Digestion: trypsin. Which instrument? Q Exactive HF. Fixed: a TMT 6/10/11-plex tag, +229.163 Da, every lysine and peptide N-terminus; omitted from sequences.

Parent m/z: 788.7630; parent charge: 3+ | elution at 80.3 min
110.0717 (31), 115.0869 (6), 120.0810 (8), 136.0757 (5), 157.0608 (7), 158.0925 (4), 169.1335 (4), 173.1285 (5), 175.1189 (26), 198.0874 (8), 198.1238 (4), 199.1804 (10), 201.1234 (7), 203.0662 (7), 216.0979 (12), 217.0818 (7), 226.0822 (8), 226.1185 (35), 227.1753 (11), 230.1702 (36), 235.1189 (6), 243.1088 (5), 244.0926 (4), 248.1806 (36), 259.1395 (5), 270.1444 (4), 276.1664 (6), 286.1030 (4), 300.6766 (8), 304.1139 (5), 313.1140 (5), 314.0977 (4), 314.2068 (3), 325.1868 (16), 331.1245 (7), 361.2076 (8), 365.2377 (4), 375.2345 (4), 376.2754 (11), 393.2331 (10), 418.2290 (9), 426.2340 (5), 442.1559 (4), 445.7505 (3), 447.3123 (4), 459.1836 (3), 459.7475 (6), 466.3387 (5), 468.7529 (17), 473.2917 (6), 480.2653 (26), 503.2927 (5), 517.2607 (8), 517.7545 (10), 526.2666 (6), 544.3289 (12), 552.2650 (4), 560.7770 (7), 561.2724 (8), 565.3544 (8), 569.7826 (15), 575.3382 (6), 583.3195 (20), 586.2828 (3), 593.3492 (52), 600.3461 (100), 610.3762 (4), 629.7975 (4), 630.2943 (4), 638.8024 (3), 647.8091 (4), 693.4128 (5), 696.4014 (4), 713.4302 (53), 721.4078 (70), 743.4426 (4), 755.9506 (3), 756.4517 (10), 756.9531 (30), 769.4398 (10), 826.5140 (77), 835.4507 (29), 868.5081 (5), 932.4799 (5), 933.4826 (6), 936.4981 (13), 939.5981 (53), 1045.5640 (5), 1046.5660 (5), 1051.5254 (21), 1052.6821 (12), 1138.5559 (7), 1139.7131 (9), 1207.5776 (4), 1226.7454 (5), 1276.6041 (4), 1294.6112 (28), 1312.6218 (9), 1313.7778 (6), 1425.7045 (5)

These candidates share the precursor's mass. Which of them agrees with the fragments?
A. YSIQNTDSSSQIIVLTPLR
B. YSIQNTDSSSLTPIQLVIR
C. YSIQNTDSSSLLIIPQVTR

C, peptide YSIQNTDSSSLLIIPQVTR. How many b and y ions match? 14 for A, 16 for B and 23 for C.

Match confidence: very strong, 99%
Assignments: 175.1189 y1, 276.1664 y2, 375.2345 y3, 503.2927 y4, 600.3461 y5, 300.6766 y5^2, 713.4302 y6, 826.5140 y7, 939.5981 y8, 1052.6821 y9, 1139.7131 y10, 1226.7454 y11, 1313.7778 y12, 393.2331 b1, 480.2653 b2, 593.3492 b3, 721.4078 b4, 835.4507 b5, 936.4981 b6, 1051.5254 b7, 1138.5559 b8, 1312.6218 b10, 1425.7045 b11, 158.0925 y1-NH3, 259.1395 y2-NH3, 583.3195 y5-NH3, 696.4014 y6-NH3, 575.3382 b3-H2O, 1207.5776 b9-H2O, 1294.6112 b10-H2O, 365.2377 a1, 565.3544 a3, 693.4128 a4, 173.1285 int(SI-CO), 198.0874 int(NT-H2O), 198.1238 int(PQ-CO), 199.1804 int(LL-CO), 201.1234 int(SI), 203.0662 int(DS), 216.0979 int(NT), 217.0818 int(TD), 226.1185 int(PQ), 227.1753 int(LL), 243.1088 int(QN), 286.1030 int(TDS-H2O), 304.1139 int(TDS), 313.1140 int(NTD-H2O), 314.2068 int(SLL), 325.1868 int(PQV), 331.1245 int(NTD), 426.2340 int(PQVT), 459.1836 int(QNTD), 136.0757 immonium Y, 230.1702 intact tag